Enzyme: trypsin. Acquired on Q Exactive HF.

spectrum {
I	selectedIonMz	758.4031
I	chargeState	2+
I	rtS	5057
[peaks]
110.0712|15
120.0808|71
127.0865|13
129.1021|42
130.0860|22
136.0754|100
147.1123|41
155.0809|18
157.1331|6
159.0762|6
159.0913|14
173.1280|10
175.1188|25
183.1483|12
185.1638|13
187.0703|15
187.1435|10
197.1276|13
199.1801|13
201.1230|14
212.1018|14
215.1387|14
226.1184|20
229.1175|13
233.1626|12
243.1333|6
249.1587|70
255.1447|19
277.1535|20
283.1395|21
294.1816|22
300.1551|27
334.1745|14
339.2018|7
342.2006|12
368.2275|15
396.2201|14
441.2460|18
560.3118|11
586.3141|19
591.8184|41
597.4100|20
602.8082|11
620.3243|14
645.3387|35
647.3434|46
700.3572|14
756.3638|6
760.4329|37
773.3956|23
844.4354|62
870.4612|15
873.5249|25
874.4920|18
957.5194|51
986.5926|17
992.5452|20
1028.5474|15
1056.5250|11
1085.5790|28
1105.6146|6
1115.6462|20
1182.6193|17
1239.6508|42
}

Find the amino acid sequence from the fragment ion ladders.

Precursor m/z = 758.4031, charge = 2+, neutral mass = 1514.792 Da.

The y ladder begins at 19.018 (water plus a proton) and is read from the C-terminus:
y1 147.1123: +128.0945 = K
y2 294.1816: +147.0693 = F
y3 441.2460: +147.0644 = F
y5 645.3387: +204.0927 = a gap that may be F + G (this step gives no order)
y6 773.3956: +128.0569 = Q
y7 844.4354: +71.0398 = A
y8 957.5194: +113.0840 = L/I
y9 1028.5474: +71.0280 = A
y10 1085.5790: +57.0316 = G
y11 1182.6193: +97.0403 = P
y12 1239.6508: +57.0315 = G
Intact peptide (MH+) less the final y ion: 276.15 = a gap that may be L/I + Y (this step gives no order)

With a proton (1.007) as the starting point, the b ladder from the N-terminus reads:
b2 277.1535: +276.1462 = a gap that may be L/I + Y (this step gives no order)
b3 334.1745: +57.0210 = G

Result: [276.1462 Da]GPGALAQ[204.0927 Da]FFK, incomplete where a mass is shown. Mass does not tell L from I, so L stands for either.

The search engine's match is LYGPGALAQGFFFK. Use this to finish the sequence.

276.1462 = LY (calculated 276.147)
204.0927 = GF (calculated 204.090)
Total: 1514.792 Da calculated, 1514.792 Da from the precursor.

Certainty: 99%
Marked peaks: 147.1123 = y1 | 294.1816 = y2 | 441.2460 = y3 | 645.3387 = y5 | 773.3956 = y6 | 844.4354 = y7 | 957.5194 = y8 | 1028.5474 = y9 | 1085.5790 = y10 | 1182.6193 = y11 | 591.8184 = y11^2+ | 1239.6508 = y12 | 620.3243 = y12^2+ | 277.1535 = b2 | 334.1745 = b3 | 129.1021 = y1-H2O | 130.0860 = y1-NH3 | 756.3638 = y6-NH3 | 249.1587 = a2 | 127.0865 = internal GP-CO | 155.0809 = internal GP | 212.1018 = internal GPG | 226.1184 = internal PGA | 283.1395 = internal GPGA | 339.2018 = internal PGAL | 120.0808 = imm F | 136.0754 = imm Y
Likely co-fragmented peptide: GELVELLISSNIAR, charge 2, m/z 757.43; its peaks: 175.1188 = y1 | 187.0703 = b2 | 300.1551 = b3 | 560.3118 = y5 | 647.3434 = y6 | 760.4329 = y7 | 986.5926 = y9